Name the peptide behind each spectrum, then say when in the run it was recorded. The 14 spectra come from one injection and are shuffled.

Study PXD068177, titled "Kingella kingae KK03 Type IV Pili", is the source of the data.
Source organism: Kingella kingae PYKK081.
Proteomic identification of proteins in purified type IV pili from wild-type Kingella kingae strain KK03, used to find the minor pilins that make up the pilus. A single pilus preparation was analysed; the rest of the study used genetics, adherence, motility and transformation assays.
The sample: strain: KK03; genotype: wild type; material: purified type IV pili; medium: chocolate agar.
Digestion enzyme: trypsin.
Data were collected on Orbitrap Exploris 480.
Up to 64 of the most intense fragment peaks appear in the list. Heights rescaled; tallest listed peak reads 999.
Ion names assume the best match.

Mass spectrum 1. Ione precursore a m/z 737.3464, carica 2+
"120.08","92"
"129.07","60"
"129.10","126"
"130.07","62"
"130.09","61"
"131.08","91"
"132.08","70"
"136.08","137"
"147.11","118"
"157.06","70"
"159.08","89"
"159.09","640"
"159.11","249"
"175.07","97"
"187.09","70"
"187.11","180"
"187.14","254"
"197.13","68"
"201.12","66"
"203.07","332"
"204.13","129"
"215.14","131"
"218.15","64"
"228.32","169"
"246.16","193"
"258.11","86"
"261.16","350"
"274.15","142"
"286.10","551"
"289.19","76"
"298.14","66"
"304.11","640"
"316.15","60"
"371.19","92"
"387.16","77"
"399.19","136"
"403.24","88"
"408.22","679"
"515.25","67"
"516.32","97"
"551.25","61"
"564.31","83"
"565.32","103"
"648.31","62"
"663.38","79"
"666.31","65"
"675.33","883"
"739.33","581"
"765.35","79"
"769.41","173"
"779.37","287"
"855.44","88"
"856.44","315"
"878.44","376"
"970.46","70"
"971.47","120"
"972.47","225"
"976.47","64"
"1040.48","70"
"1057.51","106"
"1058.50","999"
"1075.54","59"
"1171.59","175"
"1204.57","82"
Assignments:
147.11	y1
204.13	y2
261.16	y3
408.22	y4
564.31	y6
855.44	y9
970.46	y10
203.07	b2
304.11	b3
129.10	y1-H2O
130.09	y1-NH3
187.11	y2-NH3
1040.48	y11-NH3
286.10	b3-H2O
399.19	b4-H2O
175.07	a2
298.14	int. LSD-H2O
316.15	int. LSD
120.08	immonium F
Best hit: SDTLSDSGFGVFGGK, 99%
Retention time: 79.0 min

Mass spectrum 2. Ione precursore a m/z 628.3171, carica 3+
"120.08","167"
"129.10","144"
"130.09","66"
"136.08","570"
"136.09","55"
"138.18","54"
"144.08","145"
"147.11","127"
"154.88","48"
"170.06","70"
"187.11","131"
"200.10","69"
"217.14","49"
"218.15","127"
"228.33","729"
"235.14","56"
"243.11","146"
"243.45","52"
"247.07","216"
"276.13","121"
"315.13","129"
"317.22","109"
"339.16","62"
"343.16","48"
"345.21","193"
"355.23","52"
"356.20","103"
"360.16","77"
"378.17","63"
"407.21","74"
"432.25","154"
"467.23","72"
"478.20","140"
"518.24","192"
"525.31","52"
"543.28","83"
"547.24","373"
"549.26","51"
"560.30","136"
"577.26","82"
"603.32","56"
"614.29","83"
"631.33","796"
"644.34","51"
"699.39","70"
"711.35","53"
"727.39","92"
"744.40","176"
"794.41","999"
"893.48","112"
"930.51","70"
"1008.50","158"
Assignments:
147.11	y1
218.15	y2
317.22	y3
432.25	y4
560.30	y5
794.41	y7
893.48	y8
1008.50	y9
276.13	b2
518.24	b4
744.40	b6
129.10	y1-H2O
130.09	y1-NH3
543.28	y5-NH3
614.29	b5-NH3
727.39	b6-NH3
200.10	int. AQ
243.11	int. QN
247.07	int. MD
315.13	int. AQD
343.16	int. QDV
355.23	int. QLL
356.20	int. NQL
360.16	int. LMD
378.17	int. DVY
478.20	int. YAQD
120.08	immonium F
136.08	immonium Y
Best hit: FQNQLLMDVYAQDVAK, 99%
Retention time: 86.0 min

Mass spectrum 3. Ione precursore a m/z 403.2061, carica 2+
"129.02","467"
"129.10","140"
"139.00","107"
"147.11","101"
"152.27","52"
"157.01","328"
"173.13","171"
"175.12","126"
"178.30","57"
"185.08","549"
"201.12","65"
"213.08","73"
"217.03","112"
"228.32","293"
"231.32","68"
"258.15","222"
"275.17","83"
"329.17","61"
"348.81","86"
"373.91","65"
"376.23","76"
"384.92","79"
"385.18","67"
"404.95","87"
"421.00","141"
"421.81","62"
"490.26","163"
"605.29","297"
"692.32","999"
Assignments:
147.11	y1
275.17	y2
490.26	y4
605.29	y5
692.32	y6
201.12	b2
129.10	y1-H2O
258.15	y2-NH3
173.13	a2
Best hit: LSDNTQK, 99%
Retention time: 15.6 min

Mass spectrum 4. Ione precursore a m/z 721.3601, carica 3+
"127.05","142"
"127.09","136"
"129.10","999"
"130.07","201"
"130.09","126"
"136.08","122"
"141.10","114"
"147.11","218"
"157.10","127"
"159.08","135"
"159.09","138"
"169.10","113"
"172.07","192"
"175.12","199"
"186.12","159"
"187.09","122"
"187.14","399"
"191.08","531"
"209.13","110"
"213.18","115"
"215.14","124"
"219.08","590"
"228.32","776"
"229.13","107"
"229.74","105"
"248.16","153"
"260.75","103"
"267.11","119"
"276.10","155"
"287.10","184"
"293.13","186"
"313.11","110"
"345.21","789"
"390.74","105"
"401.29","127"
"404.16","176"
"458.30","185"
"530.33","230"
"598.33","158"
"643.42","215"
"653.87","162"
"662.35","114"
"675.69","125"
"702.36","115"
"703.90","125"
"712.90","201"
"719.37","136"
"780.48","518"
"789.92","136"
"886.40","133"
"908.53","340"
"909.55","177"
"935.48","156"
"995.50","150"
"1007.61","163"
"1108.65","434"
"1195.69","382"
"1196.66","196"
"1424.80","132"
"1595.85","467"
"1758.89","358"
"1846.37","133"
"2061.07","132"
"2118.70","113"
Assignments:
175.12	y1
401.29	y3
530.33	y4
643.42	y5
780.48	y6
390.74	y6++
908.53	y7
1007.61	y8
1108.65	y9
1195.69	y10
598.33	y10++
1424.80	y12
712.90	y12++
1595.85	y14
1758.89	y15
219.08	b2
276.10	b3
404.16	b4
703.90	y12-H2O++
789.92	y14-NH3++
935.48	y16-NH3++
191.08	a2
172.07	int. GN
136.08	immonium Y
Best hit: M(+15.99)AGQYGNTQSTVQHLEIIR, 99%
Retention time: 63.2 min

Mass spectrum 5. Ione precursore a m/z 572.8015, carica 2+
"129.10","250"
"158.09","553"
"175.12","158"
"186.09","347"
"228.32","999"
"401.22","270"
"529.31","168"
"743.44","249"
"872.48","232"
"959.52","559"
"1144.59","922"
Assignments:
175.12	y1
401.22	y3
529.31	y4
743.44	y6
872.48	y7
959.52	y8
186.09	b2
158.09	a2
Best hit: NASETLKPER, 99%
Retention time: 21.1 min

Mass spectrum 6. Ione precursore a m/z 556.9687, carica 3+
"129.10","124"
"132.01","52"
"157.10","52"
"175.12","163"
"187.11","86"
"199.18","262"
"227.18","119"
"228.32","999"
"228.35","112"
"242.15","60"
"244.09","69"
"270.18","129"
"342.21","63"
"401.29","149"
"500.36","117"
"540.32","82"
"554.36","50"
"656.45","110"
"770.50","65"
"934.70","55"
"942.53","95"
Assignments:
175.12	y1
401.29	y3
500.36	y4
656.45	y6
770.50	y7
942.53	y9
227.18	b2
342.21	b3
199.18	a2
244.09	int. AGD
Best hit: LLDEGQAGDNVGVLLR, 99%
Retention time: 80.4 min

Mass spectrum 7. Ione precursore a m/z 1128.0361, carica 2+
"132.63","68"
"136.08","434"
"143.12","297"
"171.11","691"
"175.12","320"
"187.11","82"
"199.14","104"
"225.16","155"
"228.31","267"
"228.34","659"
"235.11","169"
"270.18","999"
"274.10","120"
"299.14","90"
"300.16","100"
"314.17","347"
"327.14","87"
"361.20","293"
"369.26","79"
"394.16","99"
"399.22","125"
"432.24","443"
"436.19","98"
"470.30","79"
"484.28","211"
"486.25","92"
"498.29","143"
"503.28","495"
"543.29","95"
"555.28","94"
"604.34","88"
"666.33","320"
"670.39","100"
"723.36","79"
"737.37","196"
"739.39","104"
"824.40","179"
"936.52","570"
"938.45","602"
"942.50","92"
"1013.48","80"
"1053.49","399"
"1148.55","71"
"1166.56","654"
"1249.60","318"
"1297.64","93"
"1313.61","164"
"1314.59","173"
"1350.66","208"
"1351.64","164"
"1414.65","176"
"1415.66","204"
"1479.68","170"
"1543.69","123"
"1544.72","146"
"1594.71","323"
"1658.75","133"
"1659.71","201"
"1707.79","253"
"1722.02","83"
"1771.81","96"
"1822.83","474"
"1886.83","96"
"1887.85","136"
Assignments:
175.12	y1
361.20	y2
432.24	y3
503.28	y4
666.33	y5
737.37	y6
824.40	y7
938.45	y8
1053.49	y9
1166.56	y10
1313.61	y11
1414.65	y12
1543.69	y13
1771.81	y15
1886.83	y16
171.11	b2
270.18	b3
369.26	b4
484.28	b5
486.25	y4-NH3
1148.55	y10-H2O
1249.60	y11-CH4SO
1350.66	y12-CH4SO
1479.68	y13-CH4SO
1594.71	y14-CH4SO
1822.83	y16-CH4SO
143.12	a2
199.14	int. VV
235.11	int. AY
314.17	int. VVD
136.08	immonium Y
Best hit: AVVVDLDETM(+15.99)LDNSAYAAWR, 99%
Retention time: 87.5 min

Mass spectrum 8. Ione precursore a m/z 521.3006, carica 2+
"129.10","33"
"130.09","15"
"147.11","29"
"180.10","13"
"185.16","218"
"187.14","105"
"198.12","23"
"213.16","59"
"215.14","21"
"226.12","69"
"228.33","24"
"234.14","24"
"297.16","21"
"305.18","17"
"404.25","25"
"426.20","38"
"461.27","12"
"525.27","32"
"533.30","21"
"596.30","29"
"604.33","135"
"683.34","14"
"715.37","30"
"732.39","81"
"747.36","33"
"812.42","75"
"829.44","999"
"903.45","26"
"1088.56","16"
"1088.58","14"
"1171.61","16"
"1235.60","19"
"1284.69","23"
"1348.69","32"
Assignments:
147.11	y1
234.14	y2
305.18	y3
404.25	y4
533.30	y5
604.33	y6
732.39	y7
829.44	y8
213.16	b2
129.10	y1-H2O
130.09	y1-NH3
715.37	y7-NH3
812.42	y8-NH3
185.16	a2
198.12	int. PQ-CO
226.12	int. PQ
297.16	int. PQA
426.20	int. PQAE
525.27	int. PQAEV
596.30	int. PQAEVA
Best hit: VIPQAEVASK, 99%
Retention time: 37.4 min

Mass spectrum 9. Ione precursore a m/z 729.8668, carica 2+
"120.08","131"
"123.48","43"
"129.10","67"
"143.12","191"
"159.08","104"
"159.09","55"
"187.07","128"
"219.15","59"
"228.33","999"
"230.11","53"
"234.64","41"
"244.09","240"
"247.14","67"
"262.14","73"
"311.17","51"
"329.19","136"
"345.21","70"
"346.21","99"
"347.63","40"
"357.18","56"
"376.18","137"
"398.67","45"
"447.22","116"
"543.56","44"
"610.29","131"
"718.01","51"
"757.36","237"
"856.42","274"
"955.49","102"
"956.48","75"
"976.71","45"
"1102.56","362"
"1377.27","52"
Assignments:
262.14	y2
376.18	y3
447.22	y4
610.29	y5
757.36	y6
856.42	y7
955.49	y8
1102.56	y9
187.07	b2
244.09	b3
357.18	b4
129.10	y1-H2O
159.08	a2
329.19	a4
219.15	int. FV-CO
247.14	int. FV
346.21	int. FVV
120.08	immonium F
Best hit: GEGIFVVFYANDK, 99%
Retention time: 87.5 min

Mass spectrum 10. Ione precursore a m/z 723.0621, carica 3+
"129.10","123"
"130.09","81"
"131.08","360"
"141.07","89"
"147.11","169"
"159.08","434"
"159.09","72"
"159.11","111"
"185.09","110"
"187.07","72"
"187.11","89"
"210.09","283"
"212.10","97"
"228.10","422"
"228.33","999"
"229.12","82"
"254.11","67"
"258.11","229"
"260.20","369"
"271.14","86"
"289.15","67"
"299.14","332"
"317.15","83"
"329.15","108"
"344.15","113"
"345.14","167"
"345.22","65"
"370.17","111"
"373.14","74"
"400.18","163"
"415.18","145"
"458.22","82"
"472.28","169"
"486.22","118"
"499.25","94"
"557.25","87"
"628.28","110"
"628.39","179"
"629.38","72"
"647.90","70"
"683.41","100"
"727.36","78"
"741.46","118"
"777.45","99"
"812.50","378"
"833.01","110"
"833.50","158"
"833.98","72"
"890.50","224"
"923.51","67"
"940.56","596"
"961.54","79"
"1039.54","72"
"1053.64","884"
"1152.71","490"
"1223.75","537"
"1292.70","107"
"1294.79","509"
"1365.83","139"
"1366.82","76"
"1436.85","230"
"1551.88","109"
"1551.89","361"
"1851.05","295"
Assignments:
147.11	y1
260.20	y2
472.28	y4
628.39	y5
741.46	y6
812.50	y7
940.56	y8
1053.64	y9
1152.71	y10
1223.75	y11
1294.79	y12
647.90	y12++
1365.83	y13
683.41	y13++
1436.85	y14
1551.89	y15
890.50	y17++
1851.05	y18
961.54	y19++
159.08	b2
317.15	b4
129.10	y1-H2O
130.09	y1-NH3
141.07	b2-H2O
228.10	b3-H2O
299.14	b4-H2O
370.17	b5-H2O
131.08	a2
289.15	a4
187.07	int. AD
229.12	int. DI
258.11	int. AAD
329.15	int. DAAA
344.15	int. DID
345.14	int. SAAD
415.18	int. ADID
Best hit: GTSAADIDAAAAVLQAIRPDIK, 99%
Retention time: 90.0 min

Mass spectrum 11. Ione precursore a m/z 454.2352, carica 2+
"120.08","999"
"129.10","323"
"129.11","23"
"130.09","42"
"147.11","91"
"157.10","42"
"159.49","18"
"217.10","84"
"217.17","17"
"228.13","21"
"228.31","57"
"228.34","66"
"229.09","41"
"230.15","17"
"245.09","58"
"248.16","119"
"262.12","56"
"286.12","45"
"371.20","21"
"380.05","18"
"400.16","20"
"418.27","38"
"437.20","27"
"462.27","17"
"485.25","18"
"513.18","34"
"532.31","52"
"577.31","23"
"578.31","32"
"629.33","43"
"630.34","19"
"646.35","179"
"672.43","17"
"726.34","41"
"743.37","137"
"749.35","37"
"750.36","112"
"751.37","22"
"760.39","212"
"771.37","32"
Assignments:
147.11	y1
248.16	y2
418.27	y4
532.31	y5
646.35	y6
760.39	y7
262.12	b2
129.10	y1-H2O
130.09	y1-NH3
230.15	y2-H2O
629.33	y6-NH3
743.37	y7-NH3
245.09	b2-NH3
229.09	int. NN
286.12	int. NNG
400.16	int. NNNG
120.08	immonium F
Best hit: FNNNGITK, 99%
Retention time: 25.3 min

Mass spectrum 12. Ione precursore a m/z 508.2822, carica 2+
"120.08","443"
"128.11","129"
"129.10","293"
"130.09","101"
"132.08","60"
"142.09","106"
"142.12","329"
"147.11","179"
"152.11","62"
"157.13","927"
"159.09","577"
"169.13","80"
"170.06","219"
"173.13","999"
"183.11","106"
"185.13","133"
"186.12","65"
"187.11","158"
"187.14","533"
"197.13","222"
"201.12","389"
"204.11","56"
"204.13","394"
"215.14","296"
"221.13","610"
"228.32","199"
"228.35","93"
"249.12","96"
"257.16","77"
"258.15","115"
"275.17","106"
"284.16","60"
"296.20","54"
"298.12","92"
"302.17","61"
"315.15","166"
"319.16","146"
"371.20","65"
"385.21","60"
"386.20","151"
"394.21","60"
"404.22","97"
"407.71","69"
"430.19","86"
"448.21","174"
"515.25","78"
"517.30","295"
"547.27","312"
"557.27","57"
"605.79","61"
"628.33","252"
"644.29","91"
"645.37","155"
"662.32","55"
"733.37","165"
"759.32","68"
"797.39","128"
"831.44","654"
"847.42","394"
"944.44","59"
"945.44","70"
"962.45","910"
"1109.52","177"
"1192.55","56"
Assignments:
147.11	y1
275.17	y2
404.22	y3
517.30	y4
831.44	y6
185.13	b2
129.10	y1-H2O
130.09	y1-NH3
257.16	y2-H2O
258.15	y2-NH3
386.20	y3-H2O
628.33	y5-NH3
407.71	y6-NH3++
157.13	a2
159.09	immonium W
Best hit: AIWQLEQK, 99%
Retention time: 63.3 min

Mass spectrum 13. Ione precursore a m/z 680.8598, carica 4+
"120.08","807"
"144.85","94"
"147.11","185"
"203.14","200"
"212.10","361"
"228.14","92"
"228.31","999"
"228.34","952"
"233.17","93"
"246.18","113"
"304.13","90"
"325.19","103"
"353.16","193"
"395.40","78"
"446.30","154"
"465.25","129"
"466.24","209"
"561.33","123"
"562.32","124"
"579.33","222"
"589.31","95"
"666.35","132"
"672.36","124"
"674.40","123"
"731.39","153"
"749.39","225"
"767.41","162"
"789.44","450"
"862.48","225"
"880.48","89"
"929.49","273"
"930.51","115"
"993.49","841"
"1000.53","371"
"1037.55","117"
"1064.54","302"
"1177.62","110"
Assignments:
147.11	y1
246.18	y2
446.30	y4
561.33	y5
674.40	y6
789.44	y7
993.49	y9
1064.54	y10
1177.62	y11
589.31	y11++
353.16	b3
466.24	b4
579.33	b5
666.35	b6
767.41	b7
880.48	b8
929.49	y9-CH4SO
1000.53	y10-CH4SO
749.39	b7-H2O
862.48	b8-H2O
120.08	immonium F
Best hit: TNHILSTLSSFLGTALAGM(+15.99)DLDSLVK, 99%
Retention time: 97.1 min

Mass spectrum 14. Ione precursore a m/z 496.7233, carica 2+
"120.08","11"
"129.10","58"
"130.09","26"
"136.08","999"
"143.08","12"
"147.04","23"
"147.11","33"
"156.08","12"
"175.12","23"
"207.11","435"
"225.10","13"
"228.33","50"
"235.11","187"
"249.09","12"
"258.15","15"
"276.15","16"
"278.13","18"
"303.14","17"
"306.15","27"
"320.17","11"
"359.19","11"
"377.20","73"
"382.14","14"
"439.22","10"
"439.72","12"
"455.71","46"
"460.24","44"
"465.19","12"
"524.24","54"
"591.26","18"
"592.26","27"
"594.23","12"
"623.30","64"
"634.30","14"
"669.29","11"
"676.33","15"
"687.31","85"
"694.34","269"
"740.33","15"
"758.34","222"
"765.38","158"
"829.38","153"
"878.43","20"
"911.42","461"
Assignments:
147.11	y1
276.15	y2
377.20	y3
524.24	y4
687.31	y5
758.34	y6
829.38	y7
235.11	b2
306.15	b3
129.10	y1-H2O
130.09	y1-NH3
258.15	y2-H2O
359.19	y3-H2O
460.24	y4-CH4SO
623.30	y5-CH4SO
669.29	y5-H2O
694.34	y6-CH4SO
740.33	y6-H2O
765.38	y7-CH4SO
207.11	a2
143.08	int. AA
249.09	int. M(+15.99)T
382.14	int. AYM(+15.99)
136.08	immonium Y
Best hit: YAAYM(+15.99)TEK, 99%
Retention time: 25.6 min